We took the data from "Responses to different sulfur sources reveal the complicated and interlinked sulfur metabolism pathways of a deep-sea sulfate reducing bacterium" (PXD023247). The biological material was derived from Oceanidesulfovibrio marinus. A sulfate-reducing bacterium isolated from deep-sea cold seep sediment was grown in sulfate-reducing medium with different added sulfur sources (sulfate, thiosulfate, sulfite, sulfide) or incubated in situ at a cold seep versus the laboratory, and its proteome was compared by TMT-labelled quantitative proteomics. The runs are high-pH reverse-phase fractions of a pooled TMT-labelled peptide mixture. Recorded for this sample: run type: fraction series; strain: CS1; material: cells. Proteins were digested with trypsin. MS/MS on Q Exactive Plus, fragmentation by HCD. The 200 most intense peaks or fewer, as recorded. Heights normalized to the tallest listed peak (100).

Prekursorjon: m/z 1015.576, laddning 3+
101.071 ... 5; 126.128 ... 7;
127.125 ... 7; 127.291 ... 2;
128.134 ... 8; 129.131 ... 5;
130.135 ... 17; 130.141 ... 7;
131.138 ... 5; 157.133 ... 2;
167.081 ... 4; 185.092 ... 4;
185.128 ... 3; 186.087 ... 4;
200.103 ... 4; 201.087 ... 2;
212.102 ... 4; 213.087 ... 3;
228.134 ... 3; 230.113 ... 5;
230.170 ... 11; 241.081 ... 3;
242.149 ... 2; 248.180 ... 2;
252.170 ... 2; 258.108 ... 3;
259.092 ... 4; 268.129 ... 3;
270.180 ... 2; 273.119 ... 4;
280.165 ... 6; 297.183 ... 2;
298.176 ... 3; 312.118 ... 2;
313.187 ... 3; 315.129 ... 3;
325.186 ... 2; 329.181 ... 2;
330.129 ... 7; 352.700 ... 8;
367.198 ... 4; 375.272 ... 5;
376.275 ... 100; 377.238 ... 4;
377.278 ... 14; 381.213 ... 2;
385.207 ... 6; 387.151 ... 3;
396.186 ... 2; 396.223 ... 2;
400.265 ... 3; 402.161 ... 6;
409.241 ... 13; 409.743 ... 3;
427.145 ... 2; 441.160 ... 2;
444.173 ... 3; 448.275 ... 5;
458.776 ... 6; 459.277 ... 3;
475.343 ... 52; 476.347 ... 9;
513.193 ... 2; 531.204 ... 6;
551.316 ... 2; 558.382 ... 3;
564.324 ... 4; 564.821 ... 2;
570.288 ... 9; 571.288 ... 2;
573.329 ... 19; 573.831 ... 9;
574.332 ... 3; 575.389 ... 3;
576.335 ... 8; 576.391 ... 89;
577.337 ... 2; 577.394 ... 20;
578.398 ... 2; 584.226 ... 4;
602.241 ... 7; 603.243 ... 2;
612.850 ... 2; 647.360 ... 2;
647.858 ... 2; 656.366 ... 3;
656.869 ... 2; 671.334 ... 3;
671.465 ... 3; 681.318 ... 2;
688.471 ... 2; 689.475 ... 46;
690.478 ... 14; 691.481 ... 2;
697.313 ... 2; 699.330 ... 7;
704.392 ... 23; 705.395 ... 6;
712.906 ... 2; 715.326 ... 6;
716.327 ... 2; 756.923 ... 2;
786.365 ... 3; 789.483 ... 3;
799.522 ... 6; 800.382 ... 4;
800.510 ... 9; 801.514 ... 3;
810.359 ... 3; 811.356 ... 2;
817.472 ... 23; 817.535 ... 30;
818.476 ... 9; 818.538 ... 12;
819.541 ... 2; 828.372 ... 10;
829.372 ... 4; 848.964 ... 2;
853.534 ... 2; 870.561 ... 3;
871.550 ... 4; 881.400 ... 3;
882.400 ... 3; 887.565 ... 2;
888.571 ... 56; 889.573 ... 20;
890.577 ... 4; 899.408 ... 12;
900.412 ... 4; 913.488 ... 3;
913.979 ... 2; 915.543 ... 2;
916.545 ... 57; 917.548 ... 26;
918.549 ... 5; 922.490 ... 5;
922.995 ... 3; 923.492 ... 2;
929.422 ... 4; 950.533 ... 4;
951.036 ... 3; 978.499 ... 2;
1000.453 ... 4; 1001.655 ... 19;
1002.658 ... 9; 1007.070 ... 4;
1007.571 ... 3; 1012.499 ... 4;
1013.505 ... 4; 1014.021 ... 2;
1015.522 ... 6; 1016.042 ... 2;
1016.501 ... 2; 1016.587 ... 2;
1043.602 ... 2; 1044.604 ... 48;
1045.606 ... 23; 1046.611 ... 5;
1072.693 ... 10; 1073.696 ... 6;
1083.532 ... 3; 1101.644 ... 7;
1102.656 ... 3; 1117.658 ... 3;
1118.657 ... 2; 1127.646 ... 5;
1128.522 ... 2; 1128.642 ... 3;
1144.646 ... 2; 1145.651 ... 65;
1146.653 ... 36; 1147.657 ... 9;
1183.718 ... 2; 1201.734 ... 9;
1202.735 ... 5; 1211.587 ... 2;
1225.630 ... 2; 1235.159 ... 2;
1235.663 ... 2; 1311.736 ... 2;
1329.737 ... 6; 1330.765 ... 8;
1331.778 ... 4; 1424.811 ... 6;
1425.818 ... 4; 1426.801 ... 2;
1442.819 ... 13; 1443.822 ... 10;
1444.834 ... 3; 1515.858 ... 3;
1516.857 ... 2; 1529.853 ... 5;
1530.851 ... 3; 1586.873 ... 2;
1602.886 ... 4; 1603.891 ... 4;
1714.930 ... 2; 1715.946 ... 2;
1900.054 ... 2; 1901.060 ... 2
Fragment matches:
376.28 y1+ +K[+229.1629]
475.34 y2+ +V
576.39 y3+ +T
689.48 y4+ +L
817.54 y5+ +Q
888.57 y6+ +A
1001.66 y7+ +L
1072.69 y8+ +A
1201.73 y9+ +E
1515.86 y12+ +GQE
1602.89 y13+ +S
1900.05 y16+ +PSI
950.53 y16++
377.24 b1+ +[+229.1629]-F
448.28 b2+ +A
576.34 b3+ +Q
704.39 b4+ +Q
817.47 b5+ +L
916.55 b6+ +V
1044.60 b7+ +Q
1145.65 b8+ +T
1329.74 b10+ +PS
1442.82 b11+ +I
1529.85 b12+ +S
1586.87 b13+ +G
1714.93 b14+ +Q
558.38 y3-H2O+
671.47 y4-H2O+
799.52 y5-H2O+
800.51 y5-NH3+
400.27 y5-H2O++
870.56 y6-H2O+
871.55 y6-NH3+
1183.72 y9-H2O+
1127.65 b8-H2O+
1311.74 b10-H2O+
1424.81 b11-H2O+
789.48 a5+
1117.66 a8+
157.13 internal AL-CO
167.08 internal PS-H2O
185.09 internal PS
185.13 internal AL
186.09 internal GQ
200.10 internal AQ
201.09 internal EA
212.10 internal QT-H2O
228.13 internal VQ
230.11 internal QT
241.08 internal EE-H2O
242.15 internal QL
258.11 internal QE
259.09 internal EE
273.12 internal SGQ
280.17 internal PSI-H2O
298.18 internal PSI
312.12 internal EEA-H2O
313.19 internal LAQ
315.13 internal GQE
329.18 internal VQT
330.13 internal EEA
385.21 internal PSIS
387.15 internal QEE
402.16 internal SGQE
444.17 internal GQEE
570.29 internal PSISGQ
101.07 immonium Q
230.17 cleaved tag
126.13 reporter
127.13 reporter
128.13 reporter
129.13 reporter
130.14 reporter
130.14 reporter
131.14 reporter
377.28 y1+ M+1
476.35 y2+ M+1
571.29 internal PSISGQ M+1
577.34 b3+ M+1
577.39 y3+ M+1
578.40 y3+ M+2
690.48 y4+ M+1
691.48 y4+ M+2
705.40 b4+ M+1
801.51 y5-NH3+ M+1
818.48 b5+ M+1
818.54 y5+ M+1
819.54 y5+ M+2
889.57 y6+ M+1
890.58 y6+ M+2
917.55 b6+ M+1
918.55 b6+ M+2
951.04 y16++ M+1
1002.66 y7+ M+1
1045.61 b7+ M+1
1046.61 b7+ M+2
1073.70 y8+ M+1
1118.66 a8+ M+1
1128.64 b8-H2O+ M+1
1146.65 b8+ M+1
1147.66 b8+ M+2
1202.74 y9+ M+1
1425.82 b11-H2O+ M+1
1443.82 b11+ M+1
1444.83 b11+ M+2
1516.86 y12+ M+1
1530.85 b12+ M+1
1603.89 y13+ M+1
1715.95 b14+ M+1
1901.06 y16+ M+1
Suggested sequence: [+229.1629]-FAQQLVQTPSISGQEEALAQLTVK[+229.1629]
Estimated confidence: 0.99
Modified residues: a TMT 6/10/11-plex tag on the N-terminus and a TMT 6/10/11-plex tag on K24
Chemical formula: C130[13C]8H228N32[15N]2O42
Calculated monoisotopic mass: 3043.6959 Da
Matched intensity: 79%
Bond coverage: 22 of 23
Order not shown by the fragments: P9-S10